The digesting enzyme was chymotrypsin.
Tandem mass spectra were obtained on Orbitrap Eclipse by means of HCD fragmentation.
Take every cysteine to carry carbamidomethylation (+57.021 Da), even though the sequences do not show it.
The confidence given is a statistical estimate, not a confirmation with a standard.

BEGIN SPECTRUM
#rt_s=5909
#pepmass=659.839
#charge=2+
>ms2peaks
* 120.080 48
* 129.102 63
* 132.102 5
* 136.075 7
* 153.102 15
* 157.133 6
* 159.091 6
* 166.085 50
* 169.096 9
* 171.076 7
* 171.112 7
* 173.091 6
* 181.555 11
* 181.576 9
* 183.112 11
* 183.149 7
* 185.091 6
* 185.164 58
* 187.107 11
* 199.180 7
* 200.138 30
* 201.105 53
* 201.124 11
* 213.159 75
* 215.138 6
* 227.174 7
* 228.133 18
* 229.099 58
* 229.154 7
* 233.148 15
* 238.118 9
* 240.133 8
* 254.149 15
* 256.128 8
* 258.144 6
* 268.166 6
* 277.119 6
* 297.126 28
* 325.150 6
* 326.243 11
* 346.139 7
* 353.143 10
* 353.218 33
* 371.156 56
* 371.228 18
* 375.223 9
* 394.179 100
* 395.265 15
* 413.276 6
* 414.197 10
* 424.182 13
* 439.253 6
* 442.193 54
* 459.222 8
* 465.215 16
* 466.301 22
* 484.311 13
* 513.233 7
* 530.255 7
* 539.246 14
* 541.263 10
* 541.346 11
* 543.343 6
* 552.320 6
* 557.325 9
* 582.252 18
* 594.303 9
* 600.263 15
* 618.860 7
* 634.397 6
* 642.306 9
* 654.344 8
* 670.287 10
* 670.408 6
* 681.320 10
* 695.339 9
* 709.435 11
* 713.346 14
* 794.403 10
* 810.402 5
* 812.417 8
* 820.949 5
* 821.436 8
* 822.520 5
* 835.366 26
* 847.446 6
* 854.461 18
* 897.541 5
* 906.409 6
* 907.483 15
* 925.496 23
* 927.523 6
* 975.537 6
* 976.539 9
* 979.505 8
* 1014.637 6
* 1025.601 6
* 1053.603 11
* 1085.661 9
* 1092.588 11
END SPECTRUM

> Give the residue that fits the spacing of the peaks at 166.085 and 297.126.
With a residue mass of 131.040, methionine (M) matches the gap of 131.041.

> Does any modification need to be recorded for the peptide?
No, there is none to report.

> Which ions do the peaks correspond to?
166.09  y1
297.13  y2
394.18  y3
465.22  y4
835.37  y8
213.16  b2
326.24  b3
413.28  b4
484.31  b5
854.46  b9
925.50  b10
395.27  b4-H2O
466.30  b5-H2O
907.48  b10-H2O
185.16  a2
238.12  int(SAP-H2O)
256.13  int(SAP)
371.16  int(PSAD)
442.19  int(PSADA)
539.25  int(PSADAP)
120.08  imm F

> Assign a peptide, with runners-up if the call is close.
VIISAPSADAPMF (very strong)